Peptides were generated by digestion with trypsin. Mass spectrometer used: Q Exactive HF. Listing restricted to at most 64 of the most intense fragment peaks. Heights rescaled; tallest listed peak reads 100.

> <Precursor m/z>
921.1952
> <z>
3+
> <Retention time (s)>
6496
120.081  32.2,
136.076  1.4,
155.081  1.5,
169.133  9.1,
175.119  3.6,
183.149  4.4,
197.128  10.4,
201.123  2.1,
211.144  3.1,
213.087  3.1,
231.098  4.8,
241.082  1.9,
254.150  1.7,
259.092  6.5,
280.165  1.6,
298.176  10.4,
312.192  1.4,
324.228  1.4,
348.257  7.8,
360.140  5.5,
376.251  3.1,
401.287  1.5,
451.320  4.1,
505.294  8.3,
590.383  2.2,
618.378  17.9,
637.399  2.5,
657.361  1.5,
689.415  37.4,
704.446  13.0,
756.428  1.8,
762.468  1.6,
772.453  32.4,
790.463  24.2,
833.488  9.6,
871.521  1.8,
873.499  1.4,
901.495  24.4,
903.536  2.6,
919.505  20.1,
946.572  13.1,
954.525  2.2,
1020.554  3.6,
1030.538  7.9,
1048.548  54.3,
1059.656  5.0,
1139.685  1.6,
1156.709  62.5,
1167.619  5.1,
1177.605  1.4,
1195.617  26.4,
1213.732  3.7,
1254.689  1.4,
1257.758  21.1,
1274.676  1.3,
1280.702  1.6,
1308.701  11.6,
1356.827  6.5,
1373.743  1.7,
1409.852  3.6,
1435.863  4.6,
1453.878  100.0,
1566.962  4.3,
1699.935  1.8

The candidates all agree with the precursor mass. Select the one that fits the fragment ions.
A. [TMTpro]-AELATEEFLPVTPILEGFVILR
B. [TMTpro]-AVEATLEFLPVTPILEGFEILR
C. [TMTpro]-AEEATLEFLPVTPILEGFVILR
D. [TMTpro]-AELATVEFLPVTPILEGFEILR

The answer is A.

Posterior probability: 0.99
Annotation:
| m/z | ion |
|---|---|
| 1453.878 | y13 |
| 1156.709 | y10 |
| 1048.548 | b7 |
| 689.415 | b4 |
| 772.453 | b5-H2O |
| 120.081 | immonium F |
| 1195.617 | b8 |
| 901.495 | b6-H2O |
| 790.463 | b5 |
| 1257.758 | y11 |
| 919.505 | b6 |
| 618.378 | b3 |
| 946.572 | y8 |
| 704.446 | y6 |
| 1308.701 | b9 |
| 197.128 | int(PV) |
| 298.176 | int(PVT) |
| 833.488 | y7 |
| 169.133 | int(PV-CO) |
| 505.294 | b2 |
| 1030.538 | b7-H2O |
| 348.257 | a1 |
| 1356.827 | y12 |
| 259.092 | int(EE) |
| 360.140 | int(TEE) |
| 1167.619 | a8 |
| 1059.656 | y9 |
| 231.098 | int(TE) |
| 1435.863 | y13-H2O |
| 183.149 | int(LP-CO) |
| 1566.962 | y14 |
| 175.119 | y1 |
| 1020.554 | a7 |
| 211.144 | int(LP) |
| 376.251 | b1 |
| 213.087 | int(TE-H2O) |
| 590.383 | a3 |
| 201.123 | int(VT) |
| 241.082 | int(EE-H2O) |
| 1280.702 | a9 |
| 280.165 | int(PVT-H2O) |
| 762.468 | a5 |
| 1139.685 | y10-NH3 |
| 657.361 | int(PILEGF) |
| 401.287 | y3 |
| 324.228 | int(PIL) |
| 1177.605 | b8-H2O |
| 312.192 | int(TPI) |